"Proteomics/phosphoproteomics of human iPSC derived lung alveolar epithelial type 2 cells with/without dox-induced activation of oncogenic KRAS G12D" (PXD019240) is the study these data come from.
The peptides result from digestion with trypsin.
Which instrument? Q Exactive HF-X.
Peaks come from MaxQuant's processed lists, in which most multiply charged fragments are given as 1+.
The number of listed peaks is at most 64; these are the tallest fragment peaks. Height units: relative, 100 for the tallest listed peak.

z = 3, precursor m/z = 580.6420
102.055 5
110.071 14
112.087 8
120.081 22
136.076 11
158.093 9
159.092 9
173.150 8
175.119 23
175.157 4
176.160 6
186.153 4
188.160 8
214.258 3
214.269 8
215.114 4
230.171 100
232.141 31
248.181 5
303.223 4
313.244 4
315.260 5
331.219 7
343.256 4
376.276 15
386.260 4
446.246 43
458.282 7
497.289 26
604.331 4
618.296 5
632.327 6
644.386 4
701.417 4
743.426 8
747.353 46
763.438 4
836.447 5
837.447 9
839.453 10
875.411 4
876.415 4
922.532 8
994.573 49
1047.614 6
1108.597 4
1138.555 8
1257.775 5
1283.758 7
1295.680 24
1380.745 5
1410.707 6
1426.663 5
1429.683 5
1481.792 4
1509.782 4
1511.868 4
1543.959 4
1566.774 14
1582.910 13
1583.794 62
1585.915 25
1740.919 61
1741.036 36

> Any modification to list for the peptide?
Yes. The peptide carries the following: a TMT 6/10/11-plex tag on the N-terminus and a TMT 6/10/11-plex tag on K8.

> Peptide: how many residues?
Residue count: 11.

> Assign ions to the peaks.
102.055: imm E, 112.087: imm R-17, 120.081: imm F, 158.093: y1-17, 159.092: imm W, 175.119: y1, 215.114: y2-17, 230.171: whole tag, 232.141: y2, 303.223: a1, 331.219: b1, 446.246: b2, 497.289: y7^2+, 604.331: a3, 632.327: b3, 701.417: y4-17, 747.353: b4, 875.411: b6, 922.532: y6, 1108.597: y8

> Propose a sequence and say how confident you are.
(+229.16)-TDWDAGFK(+229.16)EGR - 99%

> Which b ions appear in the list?
b1, b2, b3, b4 and b6.

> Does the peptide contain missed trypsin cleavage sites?
1 skipped, after K8.

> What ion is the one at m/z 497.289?
m/z 497.289 = y7^2+; the last 7 residues (AGFKEGR), charge 2+.

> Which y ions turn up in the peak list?
y1, y2, y6, y7 and y8.